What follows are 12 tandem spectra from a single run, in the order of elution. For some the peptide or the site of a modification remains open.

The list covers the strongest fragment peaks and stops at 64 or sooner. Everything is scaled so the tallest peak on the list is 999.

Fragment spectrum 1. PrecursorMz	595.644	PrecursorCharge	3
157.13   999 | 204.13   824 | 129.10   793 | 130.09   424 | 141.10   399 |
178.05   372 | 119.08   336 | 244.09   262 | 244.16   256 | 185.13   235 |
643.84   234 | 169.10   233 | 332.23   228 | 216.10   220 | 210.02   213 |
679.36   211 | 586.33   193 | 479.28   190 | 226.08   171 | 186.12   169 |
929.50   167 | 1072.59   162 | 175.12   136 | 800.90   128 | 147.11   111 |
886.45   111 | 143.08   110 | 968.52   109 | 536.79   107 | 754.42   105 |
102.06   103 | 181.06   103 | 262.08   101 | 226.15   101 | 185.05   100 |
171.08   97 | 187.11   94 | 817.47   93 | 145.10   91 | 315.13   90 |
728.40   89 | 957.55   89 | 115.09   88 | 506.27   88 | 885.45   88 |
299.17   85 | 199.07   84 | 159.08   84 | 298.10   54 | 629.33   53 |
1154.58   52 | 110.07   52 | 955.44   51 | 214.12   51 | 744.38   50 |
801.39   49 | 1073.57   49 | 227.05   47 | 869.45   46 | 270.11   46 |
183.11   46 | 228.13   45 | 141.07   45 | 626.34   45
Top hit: ALNEADVDNNRGALK(+57.02)K
Confidence: possible
Alternatives: ALNEADVDNNRGALKK(+57.02) (unlikely)
Annotation for the leading candidate: 102.06: immonium E; 129.10: y(1)-H2O; 130.09: y(1)-NH3; 147.11: y(1); 157.13: a(2); 185.13: b(2); 299.17: b(3); 315.13: int. NEA; 332.23: y(2); 479.28: y(8)^2; 536.79: y(9)^2; 586.33: y(10)^2; 643.84: y(11)^2; 679.36: y(12)^2; 800.90: y(14)^2; 957.55: y(8); 1072.59: y(9)

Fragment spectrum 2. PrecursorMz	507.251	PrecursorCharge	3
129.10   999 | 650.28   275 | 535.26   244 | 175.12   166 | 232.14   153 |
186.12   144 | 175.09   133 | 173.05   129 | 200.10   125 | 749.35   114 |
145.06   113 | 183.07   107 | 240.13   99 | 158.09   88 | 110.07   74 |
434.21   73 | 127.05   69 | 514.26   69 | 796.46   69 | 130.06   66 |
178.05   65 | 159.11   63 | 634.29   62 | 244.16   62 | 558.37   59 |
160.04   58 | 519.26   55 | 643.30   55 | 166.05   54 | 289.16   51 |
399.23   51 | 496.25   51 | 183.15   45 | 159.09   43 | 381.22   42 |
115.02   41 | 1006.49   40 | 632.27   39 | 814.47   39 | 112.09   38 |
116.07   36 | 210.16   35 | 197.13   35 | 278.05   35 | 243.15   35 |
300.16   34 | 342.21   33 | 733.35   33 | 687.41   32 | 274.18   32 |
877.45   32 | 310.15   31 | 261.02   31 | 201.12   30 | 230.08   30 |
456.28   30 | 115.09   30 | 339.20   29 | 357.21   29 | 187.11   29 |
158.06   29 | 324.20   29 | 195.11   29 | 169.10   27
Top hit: DGGGKVEKVDTW(+15.99)GR
Confidence: probable
Alternatives: none found
PTMs: oxidation on W12 | Protein match: Small ribosomal subunit protein bS6 (rpsF, Q9X8U2) | Organism: Streptomyces coelicolor
Annotation: 112.09: immonium R-NH3; 145.06: a(2); 158.09: y(1)-NH3; 159.09: immonium W; 173.05: b(2); 175.12: y(1); 230.08: b(3); 232.14: y(2); 243.15: int. GGK; 300.16: int. GGGK; 339.20: int. KVE-H2O; 342.21: int. GGKV; 357.21: int. KVE; 434.21: y(3); 456.28: int. VEKV; 496.25: b(6)-H2O; 514.26: b(6); 535.26: y(4); 632.27: y(5)-H2O; 643.30: b(7); 650.28: y(5); 749.35: y(6); 877.45: y(7); 1006.49: y(8)

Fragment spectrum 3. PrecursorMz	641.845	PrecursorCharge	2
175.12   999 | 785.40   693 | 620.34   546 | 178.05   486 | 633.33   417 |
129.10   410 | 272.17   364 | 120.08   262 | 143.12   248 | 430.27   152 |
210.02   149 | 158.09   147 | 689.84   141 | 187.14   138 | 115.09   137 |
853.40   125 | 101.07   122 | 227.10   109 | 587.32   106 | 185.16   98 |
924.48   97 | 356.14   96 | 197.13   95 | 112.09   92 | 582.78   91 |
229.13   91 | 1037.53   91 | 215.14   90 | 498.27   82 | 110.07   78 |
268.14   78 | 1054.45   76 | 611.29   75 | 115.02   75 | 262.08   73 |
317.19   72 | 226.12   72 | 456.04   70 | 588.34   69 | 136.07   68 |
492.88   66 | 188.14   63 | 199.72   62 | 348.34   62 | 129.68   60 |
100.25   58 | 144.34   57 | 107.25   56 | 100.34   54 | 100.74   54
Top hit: (+43.01)-GLQRPEEIAAR
Confidence: likely
Alternatives: none found
Annotation: 101.07: immonium Q; 112.09: immonium R-NH3; 158.09: y(1)-NH3; 175.12: y(1); 229.13: y(2)-NH3; 317.19: y(3); 356.14: int. PEE; 430.27: y(4); 498.27: b(4); 611.29: int. PEEIAA; 633.33: p-NH3^2; 785.40: y(7); 853.40: b(7); 924.48: y(8)-NH3; 1037.53: b(9)

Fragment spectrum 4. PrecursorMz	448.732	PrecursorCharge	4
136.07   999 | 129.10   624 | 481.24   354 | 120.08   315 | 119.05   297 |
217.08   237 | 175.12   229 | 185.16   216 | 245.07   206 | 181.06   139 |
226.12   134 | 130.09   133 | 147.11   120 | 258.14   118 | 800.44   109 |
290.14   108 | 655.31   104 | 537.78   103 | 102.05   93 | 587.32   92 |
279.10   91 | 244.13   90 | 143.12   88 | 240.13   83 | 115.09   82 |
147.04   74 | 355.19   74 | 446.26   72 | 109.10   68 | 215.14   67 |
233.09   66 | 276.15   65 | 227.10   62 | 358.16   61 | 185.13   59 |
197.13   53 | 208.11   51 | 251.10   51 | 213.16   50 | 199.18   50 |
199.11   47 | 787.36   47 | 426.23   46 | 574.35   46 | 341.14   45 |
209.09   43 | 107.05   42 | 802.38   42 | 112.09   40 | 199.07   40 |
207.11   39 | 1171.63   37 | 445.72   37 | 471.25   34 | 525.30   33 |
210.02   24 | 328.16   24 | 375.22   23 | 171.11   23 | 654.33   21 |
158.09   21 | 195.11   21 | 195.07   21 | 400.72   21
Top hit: YDELLDKNPEKAVEK as its M+1 isotope
Confidence: confident
Alternatives: none found
PTMs: none | Protein match: Large ribosomal subunit protein uL13 (rplM, Q53874) | Organism: Streptomyces coelicolor
Annotation: 102.05: immonium E; 129.10: y(1)-H2O; 130.09: y(1)-NH3; 136.07: immonium Y; 147.11: y(1); 251.10: a(2); 258.14: y(2)-H2O; 276.15: y(2); 279.10: b(2); 341.14: int. NPE; 355.19: int. PEK; 375.22: y(3); 400.72: y(7)^2; 426.23: int. PEKA; 446.26: y(4); 471.25: int. LDKN; 525.30: int. PEKAV; 574.35: y(5); 654.33: int. PEKAVE; 800.44: y(7)

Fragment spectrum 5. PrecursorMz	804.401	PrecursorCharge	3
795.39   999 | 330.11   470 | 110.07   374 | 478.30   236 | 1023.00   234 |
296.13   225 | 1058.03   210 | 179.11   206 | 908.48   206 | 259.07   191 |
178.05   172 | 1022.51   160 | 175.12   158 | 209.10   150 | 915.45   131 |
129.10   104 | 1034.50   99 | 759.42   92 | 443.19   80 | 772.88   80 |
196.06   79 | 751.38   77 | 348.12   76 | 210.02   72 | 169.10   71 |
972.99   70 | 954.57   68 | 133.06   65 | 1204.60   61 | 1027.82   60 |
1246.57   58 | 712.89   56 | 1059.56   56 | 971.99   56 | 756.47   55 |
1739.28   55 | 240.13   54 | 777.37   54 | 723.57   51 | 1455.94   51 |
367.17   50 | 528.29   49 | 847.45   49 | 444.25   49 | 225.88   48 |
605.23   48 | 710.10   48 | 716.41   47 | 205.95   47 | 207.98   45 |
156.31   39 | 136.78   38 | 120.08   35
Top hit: SAHATLGLDAARPDAVSAVEESSR as its M+1 isotope
Confidence: probable
Alternatives: none found
PTMs: none | Protein match: DUF2252 domain-containing protein (SCO3841, Q9XA23) | Organism: Streptomyces coelicolor
Annotation: 110.07: immonium H; 175.12: y(1); 296.13: b(3); 367.17: b(4); 772.88: y(15)^2; 777.37: y(7); 915.45: y(18)^2; 971.99: y(19)^2; 1022.51: y(20)^2; 1023.00: b(21)-NH3^2; 1034.50: y(10); 1058.03: y(21)^2; 1246.57: y(12)

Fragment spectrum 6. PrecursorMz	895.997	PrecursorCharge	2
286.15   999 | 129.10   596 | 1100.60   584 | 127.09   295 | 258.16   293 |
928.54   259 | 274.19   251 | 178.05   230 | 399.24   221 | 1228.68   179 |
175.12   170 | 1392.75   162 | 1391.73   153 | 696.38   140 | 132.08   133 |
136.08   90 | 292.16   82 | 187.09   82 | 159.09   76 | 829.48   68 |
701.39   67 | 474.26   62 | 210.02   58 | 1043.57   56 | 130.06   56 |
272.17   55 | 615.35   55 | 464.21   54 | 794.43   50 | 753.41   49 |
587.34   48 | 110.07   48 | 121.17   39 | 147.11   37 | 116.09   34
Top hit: VWIYKGDVKNIAEVR as its M+1 isotope
Confidence: confident
Alternatives: none found
PTMs: none | Protein match: Small ribosomal subunit protein uS3 (rpsC, Q9L0D4) | Organism: Streptomyces coelicolor
Annotation: 136.08: immonium Y; 159.09: immonium W; 175.12: y(1); 258.16: a(2); 274.19: y(2); 286.15: b(2); 292.16: int. YK; 399.24: b(3); 474.26: y(4); 587.34: y(5); 696.38: y(12)^2; 701.39: y(6); 829.48: y(7); 928.54: y(8); 1043.57: y(9); 1100.60: y(10); 1228.68: y(11); 1391.73: y(12)

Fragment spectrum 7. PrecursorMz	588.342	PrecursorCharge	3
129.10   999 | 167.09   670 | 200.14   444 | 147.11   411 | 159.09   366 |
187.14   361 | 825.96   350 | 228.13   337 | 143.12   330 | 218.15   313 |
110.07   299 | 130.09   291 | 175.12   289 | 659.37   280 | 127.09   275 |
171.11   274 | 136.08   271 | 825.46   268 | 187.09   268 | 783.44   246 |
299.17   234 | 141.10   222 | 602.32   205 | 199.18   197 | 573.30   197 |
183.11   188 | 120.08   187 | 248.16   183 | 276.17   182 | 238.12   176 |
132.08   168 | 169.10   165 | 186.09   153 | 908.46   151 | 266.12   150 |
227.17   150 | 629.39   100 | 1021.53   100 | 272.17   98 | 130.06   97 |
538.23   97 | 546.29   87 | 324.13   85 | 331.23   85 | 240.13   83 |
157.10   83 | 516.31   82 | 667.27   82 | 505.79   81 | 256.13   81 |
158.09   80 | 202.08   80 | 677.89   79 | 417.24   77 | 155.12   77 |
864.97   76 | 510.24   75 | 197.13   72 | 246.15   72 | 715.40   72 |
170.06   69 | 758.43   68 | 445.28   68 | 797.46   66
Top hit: LGGSAAH(+57.02)EKLLLANLAK
Confidence: unlikely
Alternatives: LGGSAAHEK(+57.02)LLLANLAK (unlikely); LGGSAAHE(+57.02)KLLLANLAK (unlikely)
Annotation for the leading candidate: 110.07: immonium H; 129.10: y(1)-H2O; 130.09: y(1)-NH3; 143.12: a(2); 147.11: y(1); 171.11: b(2); 200.14: a(3); 202.08: int. GGS; 218.15: y(2); 228.13: b(3); 299.17: int. LAN; 331.23: y(3); 445.28: y(4); 516.31: y(5); 629.39: y(6); 825.46: y(16)^2; 825.96: y(16)^2 M+1; 908.46: b(9); 1021.53: b(10)

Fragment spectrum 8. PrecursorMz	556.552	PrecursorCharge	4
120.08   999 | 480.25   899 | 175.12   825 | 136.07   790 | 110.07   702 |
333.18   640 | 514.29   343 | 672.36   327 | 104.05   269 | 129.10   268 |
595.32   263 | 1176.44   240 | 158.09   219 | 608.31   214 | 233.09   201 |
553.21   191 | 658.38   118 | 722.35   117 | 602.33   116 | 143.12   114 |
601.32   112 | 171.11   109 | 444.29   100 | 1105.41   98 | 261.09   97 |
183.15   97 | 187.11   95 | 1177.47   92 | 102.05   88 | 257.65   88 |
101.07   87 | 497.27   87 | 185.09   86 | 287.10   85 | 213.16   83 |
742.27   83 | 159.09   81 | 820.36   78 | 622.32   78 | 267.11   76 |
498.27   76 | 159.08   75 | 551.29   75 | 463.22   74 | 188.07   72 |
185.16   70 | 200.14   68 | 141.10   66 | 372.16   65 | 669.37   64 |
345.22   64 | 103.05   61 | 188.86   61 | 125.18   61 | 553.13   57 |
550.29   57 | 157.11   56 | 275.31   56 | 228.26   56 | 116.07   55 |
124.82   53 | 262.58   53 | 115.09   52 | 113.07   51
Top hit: VAEHLAPRDVTYVVASPLER as its M+1 isotope
Confidence: probable
Alternatives: none found
PTMs: none | Protein match: Phosphoglycerate mutase (SCO4470, Q9F2R9) | Organism: Streptomyces coelicolor
Annotation: 102.05: immonium E; 110.07: immonium H; 136.07: immonium Y; 143.12: a(2); 157.11: y(1)-H2O; 158.09: y(1)-NH3; 171.11: b(2); 175.12: y(1); 257.65: y(4)^2; 497.27: y(4)-NH3; 514.29: y(4); 550.29: b(5); 551.29: b(5) M+1; 595.32: b(11)^2; 601.32: y(5); 602.33: y(5) M+1; 672.36: y(6)

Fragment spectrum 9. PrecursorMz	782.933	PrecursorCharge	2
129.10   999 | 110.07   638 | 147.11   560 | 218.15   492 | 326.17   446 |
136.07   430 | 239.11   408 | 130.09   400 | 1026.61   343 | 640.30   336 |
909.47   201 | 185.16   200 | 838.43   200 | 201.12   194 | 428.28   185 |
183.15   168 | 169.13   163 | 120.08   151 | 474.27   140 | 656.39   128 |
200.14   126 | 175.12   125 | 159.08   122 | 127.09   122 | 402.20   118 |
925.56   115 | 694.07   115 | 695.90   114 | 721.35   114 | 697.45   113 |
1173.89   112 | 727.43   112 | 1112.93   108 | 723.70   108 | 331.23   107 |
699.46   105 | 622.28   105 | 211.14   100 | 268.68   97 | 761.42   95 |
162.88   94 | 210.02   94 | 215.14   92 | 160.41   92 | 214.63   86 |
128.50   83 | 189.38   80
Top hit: (+43.01)-GSLTHTVVAPIDIAK
Confidence: likely
Alternatives: none found
Annotation: 110.07: immonium H; 129.10: y(1)-H2O; 130.09: y(1)-NH3; 147.11: y(1); 183.15: int. PI-CO; 200.14: y(2)-H2O; 201.12: y(2)-NH3; 211.14: int. PI; 215.14: int. LT; 218.15: y(2); 239.11: int. TH; 326.17: int. PID; 331.23: y(3); 402.20: b(4); 622.28: b(6)-H2O; 640.30: b(6); 656.39: y(6); 721.35: b(7)-H2O; 727.43: y(7); 838.43: b(8); 909.47: b(9); 925.56: y(9); 1026.61: y(10)

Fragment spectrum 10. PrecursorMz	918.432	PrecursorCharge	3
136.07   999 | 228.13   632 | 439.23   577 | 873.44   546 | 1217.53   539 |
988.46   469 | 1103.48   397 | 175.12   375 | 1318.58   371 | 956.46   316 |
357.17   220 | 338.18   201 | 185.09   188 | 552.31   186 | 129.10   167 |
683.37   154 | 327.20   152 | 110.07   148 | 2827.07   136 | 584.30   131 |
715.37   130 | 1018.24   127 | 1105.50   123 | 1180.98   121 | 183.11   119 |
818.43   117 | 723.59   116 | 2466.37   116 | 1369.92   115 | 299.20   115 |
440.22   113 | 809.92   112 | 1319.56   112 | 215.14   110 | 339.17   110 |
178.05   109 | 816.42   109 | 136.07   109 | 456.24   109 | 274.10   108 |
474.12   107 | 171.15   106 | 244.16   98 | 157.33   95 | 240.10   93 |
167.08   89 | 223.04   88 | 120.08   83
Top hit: AGVVQEVSADYITTTNDDGTYITYR as its M+1 isotope
Confidence: confident
Alternatives: none found
PTMs: none | Protein match: DNA-directed RNA polymerase subunit beta (rpoB, Q9L0L0) | Organism: Streptomyces coelicolor
Annotation: 136.07: immonium Y; 175.12: y(1); 215.14: int. IT; 228.13: b(3); 274.10: int. SAD; 299.20: a(4); 327.20: b(4); 338.18: y(2); 339.17: int. VQE-H2O; 357.17: int. VQE; 439.23: y(3); 456.24: int. VVQE; 552.31: y(4); 584.30: b(6); 683.37: b(7); 715.37: y(5); 816.42: y(6); 873.44: y(7); 956.46: b(10); 988.46: y(8); 1103.48: y(9); 1217.53: y(10); 1318.58: y(11)

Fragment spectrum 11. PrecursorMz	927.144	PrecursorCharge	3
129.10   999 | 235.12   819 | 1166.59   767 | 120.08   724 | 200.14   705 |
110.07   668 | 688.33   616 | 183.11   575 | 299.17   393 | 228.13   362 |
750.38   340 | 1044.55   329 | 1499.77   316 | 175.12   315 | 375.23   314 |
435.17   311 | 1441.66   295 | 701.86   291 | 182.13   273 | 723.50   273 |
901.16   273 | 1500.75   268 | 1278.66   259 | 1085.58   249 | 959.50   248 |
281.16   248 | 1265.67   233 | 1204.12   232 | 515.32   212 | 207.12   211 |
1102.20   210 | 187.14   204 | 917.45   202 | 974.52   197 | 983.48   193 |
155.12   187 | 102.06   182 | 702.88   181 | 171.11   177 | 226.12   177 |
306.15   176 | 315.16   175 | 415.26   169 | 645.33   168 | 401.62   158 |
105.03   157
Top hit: KATAAAMVGSAFTAPHVTEFVTVDVTR as its M+2 isotope
Confidence: probable
Alternatives: none found
PTMs: none | Protein match: Dihydrolipoamide acetyltransferase component of pyruvate dehydrogenase complex (bkdC1, Q9XA62) | Organism: Streptomyces coelicolor
Annotation: 102.06: immonium E; 110.07: immonium H; 120.08: immonium F; 175.12: y(1); 182.13: b(2)-H2O; 183.11: b(2)-NH3; 200.14: b(2); 207.12: int. PH-CO; 235.12: int. PH; 306.15: int. APH; 315.16: int. ATAA; 375.23: y(3); 645.33: b(7); 701.86: y(12)^2; 750.38: y(13)^2; 959.50: b(11); 1166.59: y(10); 1265.67: y(11); 1278.66: b(14); 1499.77: y(13)

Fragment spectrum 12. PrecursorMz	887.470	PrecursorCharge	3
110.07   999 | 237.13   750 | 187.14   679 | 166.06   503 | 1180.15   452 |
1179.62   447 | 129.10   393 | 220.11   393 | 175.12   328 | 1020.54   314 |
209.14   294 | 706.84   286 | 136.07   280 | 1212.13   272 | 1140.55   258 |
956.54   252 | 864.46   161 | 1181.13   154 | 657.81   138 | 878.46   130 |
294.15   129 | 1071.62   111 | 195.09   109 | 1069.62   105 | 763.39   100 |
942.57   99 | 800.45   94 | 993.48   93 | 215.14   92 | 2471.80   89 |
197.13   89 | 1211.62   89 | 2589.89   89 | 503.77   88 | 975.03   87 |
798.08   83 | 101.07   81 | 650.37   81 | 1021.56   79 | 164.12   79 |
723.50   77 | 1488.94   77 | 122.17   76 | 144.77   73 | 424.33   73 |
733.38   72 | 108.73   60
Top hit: VHGSALFERGETQILGVTTLNM(+15.99)LR as its M+2 isotope
Confidence: probable
Alternatives: none found
PTMs: oxidation on M22 | Protein match: Polyribonucleotide nucleotidyltransferase (pnp, Q8CJQ6) | Organism: Streptomyces coelicolor
Annotation: 101.07: immonium Q; 110.07: immonium H; 175.12: y(1); 209.14: a(2); 237.13: b(2); 294.15: b(3); 706.84: b(13)^2; 763.39: b(14)^2; 864.46: y(7); 956.54: y(9)-CH4SO; 1020.54: y(9); 1069.62: y(10)-CH4SO; 1211.62: y(22)^2; 1212.13: y(22)^2 M+1

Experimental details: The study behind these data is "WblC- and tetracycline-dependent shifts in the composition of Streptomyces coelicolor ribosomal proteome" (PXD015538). The sample material stems from Streptomyces coelicolor A3(2). The study tests whether the antibiotic-responsive transcription factor WblC (WhiB7) changes the protein composition of ribosomes during tetracycline stress in Streptomyces coelicolor. 70S ribosome fractions from untreated wild type, tetracycline-treated wild type and tetracycline-treated ΔwblC cells were compared by label-free quantitative proteomics. The sample: strain: A3(2); material: 70S ribosome fraction; genotype: wild type; treatment: untreated. Protease used: trypsin. The peptide ions were fragmented by HCD; the mass spectrometer was Q Exactive.